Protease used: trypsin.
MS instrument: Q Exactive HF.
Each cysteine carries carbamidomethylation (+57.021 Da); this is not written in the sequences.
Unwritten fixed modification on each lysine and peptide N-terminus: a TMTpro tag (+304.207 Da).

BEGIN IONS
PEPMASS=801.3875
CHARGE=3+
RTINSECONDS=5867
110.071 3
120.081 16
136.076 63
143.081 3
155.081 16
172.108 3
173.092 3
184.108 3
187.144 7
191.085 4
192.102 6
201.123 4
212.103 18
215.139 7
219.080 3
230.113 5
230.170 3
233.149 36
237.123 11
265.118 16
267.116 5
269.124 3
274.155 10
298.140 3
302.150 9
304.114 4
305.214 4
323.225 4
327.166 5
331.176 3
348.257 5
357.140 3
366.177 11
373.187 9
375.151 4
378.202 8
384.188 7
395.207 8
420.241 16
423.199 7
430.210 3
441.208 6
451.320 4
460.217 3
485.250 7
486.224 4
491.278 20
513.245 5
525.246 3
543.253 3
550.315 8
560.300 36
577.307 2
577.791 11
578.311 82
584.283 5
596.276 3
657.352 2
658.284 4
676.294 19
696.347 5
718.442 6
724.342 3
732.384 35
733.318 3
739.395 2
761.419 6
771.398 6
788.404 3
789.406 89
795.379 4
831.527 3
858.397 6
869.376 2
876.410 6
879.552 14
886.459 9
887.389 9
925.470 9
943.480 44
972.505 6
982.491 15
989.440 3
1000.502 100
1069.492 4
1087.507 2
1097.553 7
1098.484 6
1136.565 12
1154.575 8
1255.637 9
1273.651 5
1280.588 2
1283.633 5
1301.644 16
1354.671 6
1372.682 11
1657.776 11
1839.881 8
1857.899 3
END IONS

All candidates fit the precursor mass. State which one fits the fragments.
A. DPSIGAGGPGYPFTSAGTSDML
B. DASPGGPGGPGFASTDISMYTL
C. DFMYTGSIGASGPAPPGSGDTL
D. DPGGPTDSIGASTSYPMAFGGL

Option: B; peptide: DASPGGPGGPGFASTDISMYTL. Matched fragment ions of the b and y series: 1 for A, 13 for B, 2 for C and 1 for D.

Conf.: 0.99
Fragment assignments: 120.081 is immonium F; 136.076 is immonium Y; 155.081 is PG internal; 191.085 is SM-CO internal; 201.123 is IS internal; 212.103 is PGG internal; 215.139 is y2-H2O; 219.080 is SM internal; 233.149 is y2; 237.123 is YT-CO internal; 265.118 is YT internal; 269.124 is GGPG internal; 302.150 is PGF internal; 304.114 is STD internal; 305.214 is intact tag; 366.177 is PGGPG internal; 373.187 is PGFA internal; 375.151 is ASTD internal; 378.202 is y3-H2O; 420.241 is b1; 423.199 is PGGPGG internal; 460.217 is PGFAS internal; 491.278 is b2; 513.245 is PGGPGF internal; 550.315 is a3; 560.300 is b3-H2O; 578.311 is b3; 596.276 is y5-H2O; 657.352 is b4-H2O; 732.384 is b5; 771.398 is b6-H2O; 789.406 is b6; 795.379 is precursor-H2O+++; 886.459 is b7; 925.470 is b8-H2O; 943.480 is b8; 972.505 is a9; 982.491 is b9-H2O; 1000.502 is b9; 1097.553 is b10; 1136.565 is b11-H2O; 1154.575 is b11; 1273.651 is a12; 1283.633 is b12-H2O; 1301.644 is b12; 1354.671 is b13-H2O; 1372.682 is b13; 1657.776 is b16-H2O; 1857.899 is b18-H2O